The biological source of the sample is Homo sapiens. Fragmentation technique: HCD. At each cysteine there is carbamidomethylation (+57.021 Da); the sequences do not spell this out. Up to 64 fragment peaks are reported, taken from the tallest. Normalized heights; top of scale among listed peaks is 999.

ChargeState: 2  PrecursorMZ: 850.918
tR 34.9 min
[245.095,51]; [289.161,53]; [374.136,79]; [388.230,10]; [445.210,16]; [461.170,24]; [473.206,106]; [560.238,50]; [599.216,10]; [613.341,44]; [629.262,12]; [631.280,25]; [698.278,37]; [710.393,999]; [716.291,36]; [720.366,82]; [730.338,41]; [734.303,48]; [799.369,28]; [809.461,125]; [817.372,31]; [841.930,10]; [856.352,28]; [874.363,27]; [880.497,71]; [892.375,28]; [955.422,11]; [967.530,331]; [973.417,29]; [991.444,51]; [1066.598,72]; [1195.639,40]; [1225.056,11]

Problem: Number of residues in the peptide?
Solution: 17 residues.

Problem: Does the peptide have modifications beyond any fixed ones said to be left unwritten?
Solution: Yes, the peptide is modified: oxidation on M5.

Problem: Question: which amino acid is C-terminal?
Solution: That is arginine (R).

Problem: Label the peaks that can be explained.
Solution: y(3) +GGR (289.16), y(4) +V (388.23), y(6) +PQ (613.34), y(7) +P (710.39), y(8) +V (809.46), y(9) +A (880.50), y(10) +S (967.53), y(11) +V (1066.60), y(12) +E (1195.64), y(14) 2+ +PM(ox) (720.37), b(7) (734.30), b(9) +SA (892.38), b(10) +V (991.44), b(7)-H2O (716.29), b(9)-H2O (874.36), internal PM(ox) (245.10), internal PM(ox)E (374.14), internal SPM(ox)E (461.17), internal PM(ox)EV (473.21), internal PM(ox)EVS (560.24)

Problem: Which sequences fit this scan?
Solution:
  SSSPM(ox)EVSAVPPQVGGR [firm, 99%]

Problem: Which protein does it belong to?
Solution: Suppressor of cytokine signaling 6 (SOCS6, O14544), residues 244 to 260.

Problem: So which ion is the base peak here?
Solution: That peak, m/z 710.393, is y(7): the last 7 residues (PPQVGGR), charge 1+.